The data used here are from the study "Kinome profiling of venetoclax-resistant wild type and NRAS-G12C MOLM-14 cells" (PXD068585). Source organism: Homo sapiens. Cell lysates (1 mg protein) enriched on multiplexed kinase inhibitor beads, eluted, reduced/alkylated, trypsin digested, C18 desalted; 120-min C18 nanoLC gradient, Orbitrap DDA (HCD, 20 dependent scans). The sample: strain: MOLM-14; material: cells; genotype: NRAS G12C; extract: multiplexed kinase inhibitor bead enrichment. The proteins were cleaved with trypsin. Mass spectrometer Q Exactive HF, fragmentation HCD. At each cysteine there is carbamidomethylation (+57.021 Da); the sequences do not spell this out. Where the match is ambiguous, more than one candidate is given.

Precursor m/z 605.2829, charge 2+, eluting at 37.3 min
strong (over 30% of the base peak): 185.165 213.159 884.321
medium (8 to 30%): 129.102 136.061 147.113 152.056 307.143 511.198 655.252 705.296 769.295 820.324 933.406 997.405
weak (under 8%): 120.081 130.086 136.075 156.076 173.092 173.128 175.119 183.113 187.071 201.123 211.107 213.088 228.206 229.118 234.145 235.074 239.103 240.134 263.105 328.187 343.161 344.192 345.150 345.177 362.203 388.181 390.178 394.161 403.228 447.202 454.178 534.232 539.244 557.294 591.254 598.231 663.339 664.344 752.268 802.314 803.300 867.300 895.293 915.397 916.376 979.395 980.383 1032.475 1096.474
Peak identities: y1 +K 147.113, y2 +C 307.143, y3 +M(+15.99) 454.178, y4 +G 511.198, y5 +S 598.231, y6 +G 655.252, y7 +N 769.295, y8 +D 884.321, y9 +I 997.405, y10 +V 1096.474, b2 +LV 213.159, y1-H2O 129.102, y1-NH3 130.086, y3-CH4SO 390.178, y4-CH4SO 447.202, y5-CH4SO 534.232, y6-CH4SO 591.254, y7-CH4SO 705.296, y7-NH3 752.268, y8-CH4SO 820.324, y8-NH3 867.300, y9-CH4SO 933.406, y9-H2O 979.395, y9-NH3 980.383, y10-CH4SO 1032.475, a2 185.165, internal ID-CO 201.123, internal ID 229.118, internal VID 328.187, internal IDN 343.161
Proposed peptide: LVIDNGSGM(+15.99)CK
Confidence: 99%
Lower-ranked matches: none found
Precursor mass error: -1.4 ppm
Explained intensity: 79%
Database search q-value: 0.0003
Precursor neutral mass: 1208.551 Da
Cleavage: one end was not made by the enzyme
Order not fixed by the main ion series: none